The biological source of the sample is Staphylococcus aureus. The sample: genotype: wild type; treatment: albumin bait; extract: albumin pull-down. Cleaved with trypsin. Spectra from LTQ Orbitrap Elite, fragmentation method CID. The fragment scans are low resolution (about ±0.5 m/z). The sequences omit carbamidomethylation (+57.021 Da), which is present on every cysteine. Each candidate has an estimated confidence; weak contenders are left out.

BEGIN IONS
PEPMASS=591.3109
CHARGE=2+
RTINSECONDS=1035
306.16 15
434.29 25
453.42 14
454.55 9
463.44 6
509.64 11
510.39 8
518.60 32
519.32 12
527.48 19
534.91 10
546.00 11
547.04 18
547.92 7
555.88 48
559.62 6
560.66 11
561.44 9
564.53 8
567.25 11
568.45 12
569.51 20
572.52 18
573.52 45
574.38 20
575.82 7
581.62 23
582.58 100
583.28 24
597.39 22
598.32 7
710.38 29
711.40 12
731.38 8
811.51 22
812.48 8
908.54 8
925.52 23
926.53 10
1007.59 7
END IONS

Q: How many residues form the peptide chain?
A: 10 residues long.

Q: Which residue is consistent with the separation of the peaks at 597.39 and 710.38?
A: Here the gap is 112.99, a match for leucine or isoleucine (L/I) with its residue mass of 113.08.

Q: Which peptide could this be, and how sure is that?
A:
#1 AGQNTLYKMR (prob. 99%)

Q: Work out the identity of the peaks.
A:
  306.16 y2
  434.29 y3
  463.44 y7++
  518.60 y8-H2O++
  527.48 y8++
  555.88 y9++
  567.25 b6-H2O
  582.58 p-H2O++
  597.39 y4
  598.32 y4 M+1
  710.38 y5
  711.40 y5 M+1
  731.38 b7-NH3
  811.51 y6
  812.48 y6 M+1
  908.54 y7-NH3
  925.52 y7
  926.53 y7 M+1
  1007.59 b9

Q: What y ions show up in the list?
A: y2, y3, y4, y5, y6, y7, y8 and y9.

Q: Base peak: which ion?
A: The peak at m/z 582.58 is assigned to p-H2O++, which represents the whole peptide after loss of water.

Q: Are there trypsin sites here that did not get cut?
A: 1, C-terminal to K8.

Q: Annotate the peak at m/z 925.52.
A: The ion y7 accounts for m/z 925.52: the last 7 residues (NTLYKMR), charge 1+.